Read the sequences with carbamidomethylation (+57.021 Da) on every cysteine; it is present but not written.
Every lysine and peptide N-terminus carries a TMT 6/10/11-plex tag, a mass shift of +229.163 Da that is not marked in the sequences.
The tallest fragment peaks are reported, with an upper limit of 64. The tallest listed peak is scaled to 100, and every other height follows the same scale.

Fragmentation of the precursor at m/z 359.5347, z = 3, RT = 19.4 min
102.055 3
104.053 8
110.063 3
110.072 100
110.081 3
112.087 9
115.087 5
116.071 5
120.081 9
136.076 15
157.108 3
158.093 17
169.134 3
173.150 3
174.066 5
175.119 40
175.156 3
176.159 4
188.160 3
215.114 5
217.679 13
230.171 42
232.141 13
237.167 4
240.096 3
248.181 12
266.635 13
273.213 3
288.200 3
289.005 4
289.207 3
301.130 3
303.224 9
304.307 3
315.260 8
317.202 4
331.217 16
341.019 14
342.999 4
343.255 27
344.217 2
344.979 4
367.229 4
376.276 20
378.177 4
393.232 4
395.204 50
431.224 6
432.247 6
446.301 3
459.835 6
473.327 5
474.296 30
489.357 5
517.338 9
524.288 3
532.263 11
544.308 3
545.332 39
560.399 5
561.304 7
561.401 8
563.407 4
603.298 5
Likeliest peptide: LMAHYGR (99%)
Calculated mass: 1075.5800 Da
Precursor mass error: +2.1 ppm
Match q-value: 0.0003
Organism: Rattus norvegicus
Measured neutral mass: 1075.582 Da
Labelled peaks: 104.053 (immonium M); 110.072 (immonium H); 112.087 (immonium R-NH3); 136.076 (immonium Y); 157.108 (y1-H2O); 158.093 (y1-NH3); 175.119 (y1); 215.114 (y2-NH3); 230.171 (intact tag); 232.141 (y2); 266.635 (y4++); 301.130 (internal HY); 315.260 (a1); 343.255 (b1); 378.177 (y3-NH3); 395.204 (y3); 446.301 (a2); 474.296 (b2); 517.338 (a3); 532.263 (y4); 545.332 (b3); 603.298 (y5)

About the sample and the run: The sample was prepared from Rattus norvegicus. Conditions of this sample: material: adenohypophysis; multiplexed conditions: negative control and GnRH (gonadorelin) treated. Protease used: trypsin. Data were collected with HCD fragmentation on Q Exactive HF.